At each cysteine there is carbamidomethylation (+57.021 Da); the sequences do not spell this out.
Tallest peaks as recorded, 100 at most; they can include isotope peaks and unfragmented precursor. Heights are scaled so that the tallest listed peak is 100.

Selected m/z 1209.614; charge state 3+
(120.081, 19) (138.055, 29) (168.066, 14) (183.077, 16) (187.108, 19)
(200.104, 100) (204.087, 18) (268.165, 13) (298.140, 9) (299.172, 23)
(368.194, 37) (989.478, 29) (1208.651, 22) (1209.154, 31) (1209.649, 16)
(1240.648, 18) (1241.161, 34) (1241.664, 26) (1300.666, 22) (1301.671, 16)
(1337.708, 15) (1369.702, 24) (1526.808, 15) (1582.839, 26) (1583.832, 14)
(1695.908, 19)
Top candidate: AQVSVFEEGAEPEAM[Oxidation]LQVLGPKPTLPEATEDTVK (confidence 60%); something unlisted (confidence 40%)
Fragment annotation: immonium F at 120.081, b2-NH3 at 183.077, internal-VS at 187.108, b2 at 200.104, internal-LGP at 268.165, internal-AEP at 298.140, b3 at 299.172, b4-H2O at 368.194, y9 at 989.478, y23-CH4SO++ at 1208.651, y23-CH4SO++ isotope at 1209.154, y23-CH4SO++ 2nd isotope at 1209.649, y23++ at 1240.648, y23++ isotope at 1241.161, y23++ 2nd isotope at 1241.664, y12 at 1300.666, y12 isotope at 1301.671, y15 at 1582.839, y15 isotope at 1583.832, y16 at 1695.908

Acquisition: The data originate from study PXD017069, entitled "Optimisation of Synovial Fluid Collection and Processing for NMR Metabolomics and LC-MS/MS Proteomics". The sample was taken from Equus caballus. The digesting enzyme was trypsin. The peptides were measured on Q Exactive.